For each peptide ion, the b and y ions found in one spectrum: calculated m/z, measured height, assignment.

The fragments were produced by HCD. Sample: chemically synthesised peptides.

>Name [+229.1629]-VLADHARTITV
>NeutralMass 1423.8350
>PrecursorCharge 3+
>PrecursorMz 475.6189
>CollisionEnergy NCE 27
# Mass, Relative intensity, Annotation
110.071, 22.0, imm H
118.086, 34.0, y1
219.134, 41.0, y2
329.239, 5.0, b1
383.226, 31.0, b5^2
399.235, 37.0, y7^2
418.745, 8.0, b6^2
442.323, 8.0, b2
456.749, 5.0, y8^2
496.796, 7.0, b7^2
513.360, 11.0, b3
547.319, 26.0, b8^2
589.367, 14.0, y5
603.861, 100.0, b9^2
628.387, 68.0, b4
654.385, 94.0, b10^2
660.404, 44.0, y6
797.463, 6.0, y7
END

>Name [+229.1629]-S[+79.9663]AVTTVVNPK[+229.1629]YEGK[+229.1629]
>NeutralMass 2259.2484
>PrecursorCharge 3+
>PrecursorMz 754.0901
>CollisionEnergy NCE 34
# Mass, Relative intensity, Annotation
376.276, 9.0, y1
397.169, 28.0, b1
433.297, 25.0, y2
468.206, 3.0, b2
541.834, 1.0, y5^2
562.340, 13.0, y3
567.274, 16.0, b3
590.361, 100.0, y6^2
647.382, 43.0, y7^2
668.322, 1.0, b4
696.916, 21.0, y8^2
725.403, 20.0, y4
746.450, 11.0, y9^2
768.434, 7.0, b10^2
769.369, 1.0, b5
796.974, 13.0, y10^2
847.498, 21.0, y11^2
849.965, 2.0, b11^2
868.438, 2.0, b6
897.032, 10.0, y12^2
914.487, 4.0, b12^2
932.551, 16.0, y13^2
1081.549, 5.0, b8
1179.714, 8.0, y6
1293.757, 4.0, y7
END

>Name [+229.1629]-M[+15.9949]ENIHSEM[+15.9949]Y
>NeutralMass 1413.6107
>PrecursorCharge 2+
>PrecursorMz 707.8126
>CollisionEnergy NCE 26
# Mass, Relative intensity, Annotation
182.081, 2.0, y1
329.117, 35.0, y2
377.206, 2.0, b1
435.721, 21.0, b5^2
458.159, 9.0, y3
479.237, 22.0, b6^2
506.248, 3.0, b2
543.758, 66.0, b7^2
545.191, 23.0, y4
617.276, 100.0, b8^2
620.291, 11.0, b3
682.250, 31.0, y5
733.375, 48.0, b4
795.334, 2.0, y6
870.434, 58.0, b5
909.377, 2.0, y7
957.466, 18.0, b6
1086.509, 13.0, b7
END

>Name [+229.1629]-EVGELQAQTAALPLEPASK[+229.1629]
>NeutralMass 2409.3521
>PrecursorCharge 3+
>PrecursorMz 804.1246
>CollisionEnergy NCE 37
# Mass, Relative intensity, Annotation
316.202, 4.0, y4^2
359.213, 13.0, b1
376.276, 38.0, y1
458.281, 10.0, b2
463.308, 19.0, y2
485.792, 4.0, y7^2
515.303, 6.0, b3
534.345, 9.0, y3
631.398, 100.0, y4
644.345, 54.0, b4
757.429, 38.0, b5
760.440, 18.0, y5
873.524, 7.0, y6
885.488, 56.0, b6
956.525, 37.0, b7
970.577, 72.0, y7
1026.581, 2.0, y18^2
1083.661, 5.0, y8
1084.584, 11.0, b8
1185.631, 5.0, b9
1225.735, 2.0, y10
1256.668, 5.0, b10
1327.706, 9.0, b11
1440.790, 4.0, b12
END

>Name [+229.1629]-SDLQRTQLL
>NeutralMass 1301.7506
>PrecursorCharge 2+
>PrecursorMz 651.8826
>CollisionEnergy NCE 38
# Mass, Relative intensity, Annotation
132.102, 11.0, y1
245.186, 15.0, y2
317.202, 16.0, b1
373.245, 2.0, y3
415.240, 29.0, b5^2
432.229, 100.0, b2
436.272, 2.0, y7^2
465.764, 10.0, b6^2
493.785, 2.0, y8^2
529.793, 50.0, b7^2
545.313, 44.0, b3
586.335, 31.0, b8^2
630.393, 14.0, y5
673.372, 38.0, b4
758.452, 14.0, y6
829.473, 2.0, b5
871.536, 52.0, y7
930.521, 3.0, b6
986.563, 10.0, y8
1058.579, 2.0, b7
END

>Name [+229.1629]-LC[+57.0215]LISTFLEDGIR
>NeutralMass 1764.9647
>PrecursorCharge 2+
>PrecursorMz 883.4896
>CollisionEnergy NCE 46
# Mass, Relative intensity, Annotation
175.119, 60.0, y1
288.203, 3.0, y2
343.254, 38.0, b1
345.224, 100.0, y3
460.251, 11.0, y4
503.285, 61.0, b2
589.294, 1.0, y5
616.369, 35.0, b3
702.378, 2.0, y6
729.453, 15.0, b4
816.485, 8.0, b5
849.446, 2.0, y7
917.533, 4.0, b6
950.494, 1.0, y8
1037.526, 3.0, y9
1064.601, 1.0, b7
1150.610, 1.0, y10
END

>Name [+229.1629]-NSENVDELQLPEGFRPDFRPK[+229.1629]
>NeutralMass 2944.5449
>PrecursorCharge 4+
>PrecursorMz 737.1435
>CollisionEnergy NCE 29
# Mass, Relative intensity, Annotation
344.213, 1.5, b1
376.276, 1.5, y1
388.753, 100.0, y4^2
431.245, 1.5, b2
450.261, 3.0, y9^3
473.328, 10.4, y2
525.626, 3.0, y11^3
560.288, 4.5, b3
563.321, 1.5, y12^3
643.702, 3.0, y14^3
674.331, 10.4, b4
674.888, 3.0, y9^2
686.716, 3.0, y15^3
773.399, 6.0, b5
776.498, 6.0, y4
787.936, 32.8, y11^2
844.478, 9.0, y12^2
888.426, 11.9, b6
908.507, 9.0, y13^2
965.049, 3.0, y14^2
1017.469, 17.9, b7
1029.570, 1.5, y15^2
1085.534, 52.2, b17^2
1130.553, 7.5, b8
1258.611, 4.5, b9
1371.695, 1.5, b10
END

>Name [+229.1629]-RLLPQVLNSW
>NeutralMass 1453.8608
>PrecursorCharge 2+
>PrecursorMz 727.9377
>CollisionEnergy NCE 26
# Mass, Relative intensity, Annotation
205.097, 13.0, y1
292.129, 28.0, y2
386.271, 4.0, b1
406.172, 9.0, y3
419.279, 10.0, b5^2
468.813, 30.0, b6^2
499.355, 4.0, b2
519.256, 5.0, y4
525.355, 45.0, b7^2
582.377, 96.0, b8^2
612.439, 49.0, b3
618.325, 3.0, y5
625.893, 100.0, b9^2
837.551, 15.0, b5
843.436, 37.0, y7
936.619, 34.0, b6
956.520, 3.0, y8
1049.703, 46.0, b7
1163.746, 30.0, b8
1250.778, 13.0, b9
END

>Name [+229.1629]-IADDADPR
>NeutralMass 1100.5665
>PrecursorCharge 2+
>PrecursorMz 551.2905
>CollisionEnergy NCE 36
# Mass, Relative intensity, Annotation
175.119, 14.0, y1
272.172, 100.0, y2
343.254, 8.0, b1
414.291, 3.0, b2
529.318, 7.0, b3
644.345, 11.0, b4
715.382, 4.0, b5
830.409, 45.0, b6
END